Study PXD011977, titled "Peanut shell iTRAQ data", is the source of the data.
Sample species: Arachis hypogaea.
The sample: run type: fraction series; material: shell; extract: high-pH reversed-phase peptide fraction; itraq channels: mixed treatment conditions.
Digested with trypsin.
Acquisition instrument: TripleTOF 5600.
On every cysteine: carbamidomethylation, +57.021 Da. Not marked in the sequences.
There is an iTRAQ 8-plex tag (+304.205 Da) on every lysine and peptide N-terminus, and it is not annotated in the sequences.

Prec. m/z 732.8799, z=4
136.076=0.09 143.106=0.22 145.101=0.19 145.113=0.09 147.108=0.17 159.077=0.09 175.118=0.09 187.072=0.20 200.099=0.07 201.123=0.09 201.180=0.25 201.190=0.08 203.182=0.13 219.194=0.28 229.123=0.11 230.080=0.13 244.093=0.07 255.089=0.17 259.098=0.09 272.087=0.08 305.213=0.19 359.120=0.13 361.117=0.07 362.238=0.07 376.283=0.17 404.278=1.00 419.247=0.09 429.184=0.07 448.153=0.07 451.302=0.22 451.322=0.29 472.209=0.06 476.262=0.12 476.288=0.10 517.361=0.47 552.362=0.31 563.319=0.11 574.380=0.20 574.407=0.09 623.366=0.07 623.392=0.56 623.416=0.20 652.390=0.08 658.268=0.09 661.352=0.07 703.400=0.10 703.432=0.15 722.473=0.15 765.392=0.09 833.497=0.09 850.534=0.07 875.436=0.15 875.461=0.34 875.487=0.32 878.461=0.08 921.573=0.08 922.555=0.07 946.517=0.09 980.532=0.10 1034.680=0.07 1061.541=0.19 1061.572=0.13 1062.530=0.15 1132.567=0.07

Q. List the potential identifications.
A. VLGEGDADASDSMNDILAQVATK - 0.99

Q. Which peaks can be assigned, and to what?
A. 451.322 = y1 +K, 552.362 = y2 +T, 623.392 = y3 +A, 722.473 = y4 +V, 850.534 = y5 +Q, 921.573 = y6 +A, 404.278 = b1 +V, 517.361 = b2 +L, 574.380 = b3 +G, 703.432 = b4 +E, 875.487 = b6 +GD, 946.517 = b7 +A, 1061.541 = b8 +D, 1132.567 = b9 +A, 833.497 = y5-NH3, 623.366 = y9-NH3++, 376.283 = a1, 159.077 = int. AS, 187.072 = int. GE, 244.093 = int. GEG, 359.120 = int. GEGD, 361.117 = int. MND, 448.153 = int. DSMN, 305.213 = intact tag